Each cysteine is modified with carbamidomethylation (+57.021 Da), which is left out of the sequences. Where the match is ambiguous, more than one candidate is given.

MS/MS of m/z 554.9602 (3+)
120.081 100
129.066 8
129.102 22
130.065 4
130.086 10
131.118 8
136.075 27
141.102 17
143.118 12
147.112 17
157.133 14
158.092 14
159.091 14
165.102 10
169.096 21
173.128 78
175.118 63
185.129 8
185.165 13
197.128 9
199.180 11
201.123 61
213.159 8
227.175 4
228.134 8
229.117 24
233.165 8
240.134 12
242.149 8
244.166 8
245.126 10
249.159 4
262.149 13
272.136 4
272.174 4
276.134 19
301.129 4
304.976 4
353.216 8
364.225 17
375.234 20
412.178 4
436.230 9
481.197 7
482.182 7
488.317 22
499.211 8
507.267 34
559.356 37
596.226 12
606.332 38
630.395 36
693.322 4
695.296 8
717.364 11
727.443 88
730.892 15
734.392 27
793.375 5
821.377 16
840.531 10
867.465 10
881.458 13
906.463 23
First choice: SLEQNVQLPAALLSR with an aluminium ion in place of three protons (+23.958 Da) (unlocalised)
Posterior probability: 0.90
Neutral mass: 1661.859 Da
Labelled peaks:
mz,ion
727.443,y7
173.128,a2
175.118,y1
201.123,b2
559.356,y5
630.395,y6
488.317,y4
169.096,int(PA)
375.234,y3
141.102,int(PA-CO)
364.225,y7++
157.133,int(AL-CO)
158.092,y1-NH3
262.149,y2
240.134,int(PAA)
596.226,b5
199.180,int(LL-CO)
840.531,y8
245.126,y2-NH3
228.134,int(VQ)
353.216,int(LPAA)
185.129,int(AL)
695.296,b6
242.149,int(QL)
482.182,b4
227.175,int(LL)

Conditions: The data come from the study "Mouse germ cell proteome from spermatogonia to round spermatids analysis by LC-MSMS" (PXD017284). Source species: Mus musculus. Conditions of this sample: material: male germ cells; fraction: fraction 4. The proteins were cleaved with trypsin. Fragmentation by HCD; spectra measured on Q Exactive HF.